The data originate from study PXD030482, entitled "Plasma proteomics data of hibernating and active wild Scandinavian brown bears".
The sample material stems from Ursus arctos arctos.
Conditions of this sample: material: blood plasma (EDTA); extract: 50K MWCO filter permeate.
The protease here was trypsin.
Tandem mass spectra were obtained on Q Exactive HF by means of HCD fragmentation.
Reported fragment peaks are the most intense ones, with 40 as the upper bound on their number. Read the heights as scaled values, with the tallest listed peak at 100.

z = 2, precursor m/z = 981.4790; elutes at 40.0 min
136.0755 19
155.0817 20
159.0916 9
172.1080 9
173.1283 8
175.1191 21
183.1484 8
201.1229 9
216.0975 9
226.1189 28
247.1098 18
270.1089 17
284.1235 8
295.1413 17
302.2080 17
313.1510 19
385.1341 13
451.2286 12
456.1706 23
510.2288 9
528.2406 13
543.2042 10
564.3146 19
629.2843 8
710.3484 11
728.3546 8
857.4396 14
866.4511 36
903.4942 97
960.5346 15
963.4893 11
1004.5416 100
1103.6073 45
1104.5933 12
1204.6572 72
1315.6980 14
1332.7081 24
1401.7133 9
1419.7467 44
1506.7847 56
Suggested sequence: DDPGASSQTVTPLELFER, probability 99%
Error: +2.9 ppm
Intensity explained: 79%
Bonds covered: 12 of 17
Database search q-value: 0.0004
Stretches of unproven order: P3-G4, P12-E14, F16-E17
Peak annotations:
155.0817,PG internal
173.1283,TV-28 internal
175.1191,y1
201.1229,TV internal
216.0975,SQ internal
226.1189,PGA internal
270.1089,DPG internal
313.1510,PGAS internal
385.1341,b4
451.2286,y3
456.1706,b5
528.2406,PGASSQ internal
543.2042,b6
564.3146,y4
857.4396,y16-18(2+)
866.4511,y16(2+)
903.4942,y7
1004.5416,y8
1103.6073,y9
1204.6572,y10
1315.6980,y11-17
1332.7081,y11
1419.7467,y12
1506.7847,y13